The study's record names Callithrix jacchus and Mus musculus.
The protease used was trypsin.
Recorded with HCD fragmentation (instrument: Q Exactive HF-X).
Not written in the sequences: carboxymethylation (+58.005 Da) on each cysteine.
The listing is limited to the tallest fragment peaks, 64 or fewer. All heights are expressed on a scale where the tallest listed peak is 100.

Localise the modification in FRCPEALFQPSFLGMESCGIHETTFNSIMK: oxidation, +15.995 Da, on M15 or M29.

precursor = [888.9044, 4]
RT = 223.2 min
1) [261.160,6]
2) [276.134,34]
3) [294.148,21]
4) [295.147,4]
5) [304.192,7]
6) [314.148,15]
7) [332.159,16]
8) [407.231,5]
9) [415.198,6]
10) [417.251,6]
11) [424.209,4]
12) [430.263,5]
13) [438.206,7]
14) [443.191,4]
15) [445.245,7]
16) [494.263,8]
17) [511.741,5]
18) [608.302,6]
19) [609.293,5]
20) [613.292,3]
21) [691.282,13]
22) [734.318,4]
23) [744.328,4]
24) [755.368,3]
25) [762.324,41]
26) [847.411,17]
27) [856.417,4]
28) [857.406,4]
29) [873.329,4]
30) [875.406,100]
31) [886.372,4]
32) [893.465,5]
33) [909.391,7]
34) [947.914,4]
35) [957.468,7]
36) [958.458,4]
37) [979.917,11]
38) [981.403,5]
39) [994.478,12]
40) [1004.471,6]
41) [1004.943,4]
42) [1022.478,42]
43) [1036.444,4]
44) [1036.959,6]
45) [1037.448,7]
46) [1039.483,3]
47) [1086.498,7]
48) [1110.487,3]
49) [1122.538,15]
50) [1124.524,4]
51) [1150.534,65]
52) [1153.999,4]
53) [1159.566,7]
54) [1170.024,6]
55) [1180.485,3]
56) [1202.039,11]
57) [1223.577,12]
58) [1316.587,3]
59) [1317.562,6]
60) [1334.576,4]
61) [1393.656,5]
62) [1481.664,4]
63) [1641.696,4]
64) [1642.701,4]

Putting the modification on M29 matches y2 at 294.148, y4 at 494.263 and y10 at 1223.577; putting it on M15 does not. The site turns out to be M29: FRCPEALFQPSFLGMESCGIHETTFNSIM(+15.99)K.

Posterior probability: 99%
What each peak is: 261.160 [internal LF], 276.134 [internal FQ], 294.148 [y2], 314.148 [internal PSF-H2O], 332.159 [internal PSF], 407.231 [y3], 430.263 [y4-CH4SO], 438.206 [b7++], 445.245 [internal PSFL], 494.263 [y4], 511.741 [b8++], 608.302 [y5], 691.282 [b5], 755.368 [y6], 762.324 [b6], 847.411 [a7], 856.417 [y7], 857.406 [b7-H2O], 875.406 [b7], 893.465 [y8-CH4SO], 947.914 [b16-NH3++], 957.468 [y8], 979.917 [y17++], 994.478 [a8], 1004.471 [b8-H2O], 1022.478 [b8], 1036.444 [y18++], 1086.498 [y9], 1122.538 [a9], 1150.534 [b9], 1159.566 [y10-CH4SO], 1202.039 [y21++], 1223.577 [y10], 1316.587 [b11-H2O], 1393.656 [y12], 1481.664 [b12], 1641.696 [y14], 1642.701 [y14 isotope]